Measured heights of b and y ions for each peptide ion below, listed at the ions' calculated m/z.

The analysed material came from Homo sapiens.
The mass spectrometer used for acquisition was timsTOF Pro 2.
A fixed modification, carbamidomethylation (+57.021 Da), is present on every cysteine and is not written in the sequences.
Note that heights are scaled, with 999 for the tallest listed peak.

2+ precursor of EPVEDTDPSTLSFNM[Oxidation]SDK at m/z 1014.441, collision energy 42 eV
610.250=344 y5
786.315=590 b7
844.351=508 y7
883.368=999 b8
1184.532=164 b11
1242.567=164 y11

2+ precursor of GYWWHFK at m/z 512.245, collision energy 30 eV
221.092=485 b2
294.181=390 y2
431.240=703 y3
593.251=118 b4
617.319=999 y4
803.399=727 y5
877.378=248 b6

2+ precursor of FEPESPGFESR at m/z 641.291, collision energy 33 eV
262.151=666 y2
277.118=187 b2
374.171=422 b3
391.194=260 y3
503.214=658 b4
538.262=114 y4
590.246=463 b5
595.283=601 y5
687.298=203 b6
692.336=999 y6
744.320=219 b7
779.368=869 y7
908.411=406 y8
1005.464=641 y9
1134.506=81 y10

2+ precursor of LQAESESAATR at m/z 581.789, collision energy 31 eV
242.150=874 b2
505.273=999 y5
634.315=575 y6
721.348=575 y7
850.390=250 y8
921.427=724 y9

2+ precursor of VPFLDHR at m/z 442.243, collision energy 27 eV
312.178=967 y2
344.197=74 b3
427.205=298 y3
457.281=112 b4
540.289=913 y4
572.308=67 b5
687.357=999 y5
709.367=147 b6
784.410=388 y6

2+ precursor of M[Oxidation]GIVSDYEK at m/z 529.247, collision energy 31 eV
205.064=456 b2
276.155=123 y2
318.148=401 b3
417.217=364 b4
439.219=783 y3
554.246=358 y4
641.278=450 y5
740.346=999 y6
853.430=308 y7
910.452=130 y8

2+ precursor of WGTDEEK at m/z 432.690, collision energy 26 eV
244.108=9 b2
276.155=79 y2
345.156=48 b3
405.198=186 y3
460.183=27 b4
520.225=261 y4
589.225=22 b5
621.273=243 y5
678.294=999 y6
718.268=15 b6

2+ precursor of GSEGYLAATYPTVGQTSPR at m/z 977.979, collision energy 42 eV
272.172=999 y2
331.125=594 b4
359.204=304 y3
460.251=739 y4
494.188=796 b5
588.310=333 y5
607.272=608 b6
645.331=594 y6
678.309=637 b7
744.400=145 y7
749.346=695 b8
845.448=333 y8
850.394=304 b9
942.500=652 y9
1013.457=492 b10
1105.564=637 y10
1206.611=159 y11
1277.648=391 y12
1310.626=145 b13
1348.686=536 y13
1461.770=622 y14

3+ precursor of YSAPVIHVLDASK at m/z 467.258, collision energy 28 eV
234.145=184 y2
251.103=72 b2
305.182=283 y3
385.214=329 y7(2+)
420.209=283 y4
441.756=309 y8(2+)
491.290=289 y9(2+)
533.293=230 y5
539.816=999 y10(2+)
575.335=315 y11(2+)
618.851=440 y12(2+)
632.361=421 y6
769.420=414 y7
882.504=177 y8
1078.625=138 y10

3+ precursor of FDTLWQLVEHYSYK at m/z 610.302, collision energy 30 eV
263.103=533 b2
364.150=244 b3
397.208=289 y3
519.766=366 y8(2+)
560.271=444 y4
583.796=655 y9(2+)
663.314=266 b5
676.835=488 y10(2+)
697.330=721 y5
733.377=999 y11(2+)
783.901=300 y12(2+)
791.372=466 b6
826.373=266 y6
841.415=278 y13(2+)
841.896=710 b13(2+)
925.441=289 y7
1038.526=511 y8
1352.663=422 y10

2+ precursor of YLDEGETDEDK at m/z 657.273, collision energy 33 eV
262.140=712 y2
277.155=712 b2
391.182=350 y3
392.182=537 b3
506.209=549 y4
521.224=350 b4
578.246=412 b5
607.257=637 y5
707.288=300 b6
736.300=162 y6
793.321=999 y7
922.364=524 y8
923.363=125 b8
1037.391=787 y9
1150.475=137 y10